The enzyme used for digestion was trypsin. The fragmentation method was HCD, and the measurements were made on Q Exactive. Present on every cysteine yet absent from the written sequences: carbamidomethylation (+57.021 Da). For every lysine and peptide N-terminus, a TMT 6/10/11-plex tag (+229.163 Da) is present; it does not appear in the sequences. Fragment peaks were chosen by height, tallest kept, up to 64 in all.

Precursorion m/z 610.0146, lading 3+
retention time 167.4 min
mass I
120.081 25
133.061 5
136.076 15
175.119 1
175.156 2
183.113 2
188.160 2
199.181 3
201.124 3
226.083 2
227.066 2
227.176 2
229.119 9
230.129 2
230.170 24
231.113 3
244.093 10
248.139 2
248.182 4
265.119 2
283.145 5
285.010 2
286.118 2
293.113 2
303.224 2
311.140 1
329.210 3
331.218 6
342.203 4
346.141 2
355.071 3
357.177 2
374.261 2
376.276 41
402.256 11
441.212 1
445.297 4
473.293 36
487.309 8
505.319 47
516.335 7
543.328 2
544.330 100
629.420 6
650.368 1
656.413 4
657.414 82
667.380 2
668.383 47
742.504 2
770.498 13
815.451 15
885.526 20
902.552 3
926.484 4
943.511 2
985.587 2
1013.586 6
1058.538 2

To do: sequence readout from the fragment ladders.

Taking the precursor at m/z 610.0146 with its charge of 3+, we get a neutral mass of 1827.022 Da.

y ions, from the C-terminus, starting at water plus a proton (19.018):
y1 376.276: +357.258 = K(+229.16)
y2 505.319: +129.043 = E
y3 668.383: +163.064 = Y
y4 815.451: +147.068 = F
y5 943.511: +128.060 = Q
y6 1058.538: +115.027 = D
Interval from the last y ion to the full peptide (MH+): 769.49 = a gap (residues unknown)

Starting from a proton (1.007), the b series reads from the N-terminus:
b1 331.218: +330.211 = T with the terminal +229.16
b2 402.256: +71.038 = A
b3 473.293: +71.037 = A
b4 544.330: +71.037 = A
b5 657.414: +113.084 = L/I
b6 770.498: +113.084 = L/I
b7 885.526: +115.028 = D
b8 1013.586: +128.060 = Q

Record: peptide TAAALLDQFYEK, matched; mass 1827.018 Da, calculated. These steps cannot tell L from I.

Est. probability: 99%
Ions assigned:
- y1, 376.28
- y2, 505.32
- y3, 668.38
- y4, 815.45
- y5, 943.51
- y6, 1058.54
- b1, 331.22
- b2, 402.26
- b3, 473.29
- b4, 544.33
- b5, 657.41
- b6, 770.50
- b7, 885.53
- b8, 1013.59
- y2-H2O, 487.31
- y3-H2O, 650.37
- y5-NH3, 926.48
- a1, 303.22
- a2, 374.26
- a3, 445.30
- a4, 516.34
- a5, 629.42
- a6, 742.50
- a8, 985.59
- internal LL-CO, 199.18
- internal LD-CO, 201.12
- internal LL, 227.18
- internal LD, 229.12
- internal DQ, 244.09
- internal YE-CO, 265.12
- internal FY-CO, 283.15
- internal YE, 293.11
- internal FY, 311.14
- internal LLD, 342.20
- internal LDQ, 357.18
- imm(F), 120.08
- imm(Y), 136.08
- tag ion, 230.17